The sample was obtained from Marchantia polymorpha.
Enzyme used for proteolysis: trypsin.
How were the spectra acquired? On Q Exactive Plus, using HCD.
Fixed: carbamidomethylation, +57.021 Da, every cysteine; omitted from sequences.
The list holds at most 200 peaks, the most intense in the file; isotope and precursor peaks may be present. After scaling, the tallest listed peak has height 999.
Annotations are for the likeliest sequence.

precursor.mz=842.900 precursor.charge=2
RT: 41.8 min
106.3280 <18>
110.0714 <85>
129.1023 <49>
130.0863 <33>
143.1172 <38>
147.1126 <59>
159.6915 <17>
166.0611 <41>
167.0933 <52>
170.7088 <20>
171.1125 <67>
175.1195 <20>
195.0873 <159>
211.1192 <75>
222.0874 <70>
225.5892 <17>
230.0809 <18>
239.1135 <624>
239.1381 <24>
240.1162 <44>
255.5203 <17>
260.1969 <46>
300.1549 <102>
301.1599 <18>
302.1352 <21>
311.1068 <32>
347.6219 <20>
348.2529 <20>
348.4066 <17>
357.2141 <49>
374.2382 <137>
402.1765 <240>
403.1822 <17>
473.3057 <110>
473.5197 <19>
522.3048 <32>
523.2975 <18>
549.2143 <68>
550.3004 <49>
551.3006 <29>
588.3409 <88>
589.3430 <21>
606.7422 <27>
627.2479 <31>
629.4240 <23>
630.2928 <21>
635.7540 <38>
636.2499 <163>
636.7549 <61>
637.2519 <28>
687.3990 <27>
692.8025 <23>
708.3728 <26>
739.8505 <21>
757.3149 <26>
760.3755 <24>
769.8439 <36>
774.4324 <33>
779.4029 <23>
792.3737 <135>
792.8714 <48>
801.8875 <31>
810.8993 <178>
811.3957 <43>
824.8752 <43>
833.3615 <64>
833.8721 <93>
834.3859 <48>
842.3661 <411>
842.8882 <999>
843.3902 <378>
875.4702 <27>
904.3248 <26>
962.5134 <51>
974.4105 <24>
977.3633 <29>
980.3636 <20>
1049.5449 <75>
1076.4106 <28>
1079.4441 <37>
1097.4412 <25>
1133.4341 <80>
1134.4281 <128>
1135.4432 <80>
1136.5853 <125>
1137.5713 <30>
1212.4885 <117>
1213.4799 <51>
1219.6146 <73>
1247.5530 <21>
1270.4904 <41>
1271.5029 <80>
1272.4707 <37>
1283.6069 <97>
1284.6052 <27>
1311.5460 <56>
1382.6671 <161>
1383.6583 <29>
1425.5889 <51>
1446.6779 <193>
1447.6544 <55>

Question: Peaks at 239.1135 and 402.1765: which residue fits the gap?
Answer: Subtraction gives 163.0630, which matches the residue mass of tyrosine (Y) (163.0633).

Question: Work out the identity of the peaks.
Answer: 147.1126 -> y1 | 260.1969 -> y2 | 374.2382 -> y3 | 473.3057 -> y4 | 588.3409 -> y5 | 687.3990 -> y6 | 774.4324 -> y7 | 875.4702 -> y8 | 962.5134 -> y9 | 1049.5449 -> y10 | 1136.5853 -> y11 | 1283.6069 -> y12 | 1446.6779 -> y13 | 792.3737 -> y14++ | 239.1135 -> b2 | 402.1765 -> b3 | 549.2143 -> b4 | 636.2499 -> b5 | 1097.4412 -> b10 | 1212.4885 -> b11 | 606.7422 -> b11++ | 1311.5460 -> b12 | 1425.5889 -> b13 | 769.8439 -> b14++ | 129.1023 -> y1-H2O | 130.0863 -> y1-NH3 | 357.2141 -> y3-NH3 | 1219.6146 -> y12-CH4SO | 760.3755 -> y14-CH4SO++ | 980.3636 -> b9-H2O | 1079.4441 -> b10-H2O | 1247.5530 -> b12-CH4SO | 211.1192 -> a2 | 810.8993 -> parent-CH4SO++ | 834.3859 -> parent-NH3++ | 302.1352 -> int(SVD) | 311.1068 -> int(YM(+15.99)) | 403.1822 -> int(TSVD) | 110.0714 -> imm H | 240.1162 -> b2 isotope | 589.3430 -> y5 isotope | 637.2519 -> b5 isotope | 792.8714 -> y14++ isotope | 811.3957 -> parent-CH4SO++ isotope | 1284.6052 -> y12 isotope

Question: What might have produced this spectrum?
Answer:
1. THYM(+15.99)SSSTSVDVNLK | very high, 99%

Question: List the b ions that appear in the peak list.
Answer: b2, b3, b4, b5, b10, b11, b12, b13 and b14.

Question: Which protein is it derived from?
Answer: phosphoenolpyruvate carboxykinase (ATP) (AXG93_2351s1120, A0A176W4S7), residues 471 to 485; the same sequence is also encoded elsewhere (other genes: 1).

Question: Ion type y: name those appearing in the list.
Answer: y1, y2, y3, y4, y5, y6, y7, y8, y9, y10, y11, y12, y13 and y14.